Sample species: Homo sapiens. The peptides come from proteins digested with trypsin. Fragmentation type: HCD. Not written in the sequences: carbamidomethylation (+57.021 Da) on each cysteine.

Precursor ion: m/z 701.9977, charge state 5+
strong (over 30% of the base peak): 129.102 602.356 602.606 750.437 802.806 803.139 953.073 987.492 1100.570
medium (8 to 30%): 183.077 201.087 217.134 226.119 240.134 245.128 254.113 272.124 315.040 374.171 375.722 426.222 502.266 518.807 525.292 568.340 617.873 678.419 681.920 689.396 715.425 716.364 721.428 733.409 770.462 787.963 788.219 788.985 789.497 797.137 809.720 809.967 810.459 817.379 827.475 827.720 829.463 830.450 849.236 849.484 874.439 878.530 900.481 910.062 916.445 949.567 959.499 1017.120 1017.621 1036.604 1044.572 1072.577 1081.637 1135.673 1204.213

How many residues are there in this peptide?
Residues: 33.

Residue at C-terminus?
R, arginine.

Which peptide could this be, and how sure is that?
[+42.0106]-ASASSSRAGVALPFEKSQLTLKVVSAKPKVHNR (prob. 99%)

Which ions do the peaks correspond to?
y6 750.437
y21+++ isotope 803.139
b11 987.492
y21+++ 802.806
y17++ 953.073
b12 1100.570
b9 817.379
internal-PF-CO 217.134
y18++ isotope 1017.621
y4 525.292
internal-PFE 374.171
y9 1036.604
b3-H2O 254.113
y6++ 375.722
y11++ 617.873
b10 916.445
b2-H2O 183.077
internal-PF 245.128
y10 1135.673
b2 201.087
y18+++ 678.419
y7 878.530
y10++ 568.340
b21++ 1072.577
y14++ 788.985
y12++ 681.920
y19+++ 721.428
y9++ 518.807
y3 426.222
y19++ 1081.637
y8 949.567
b3 272.124
y20+++ 770.462
internal-PFEK 502.266
y6-NH3 733.409
y18++ 1017.120

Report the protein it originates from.
NEDD4-like E3 ubiquitin-protein ligase WWP2 (WWP2, O00308), residues 2 to 34.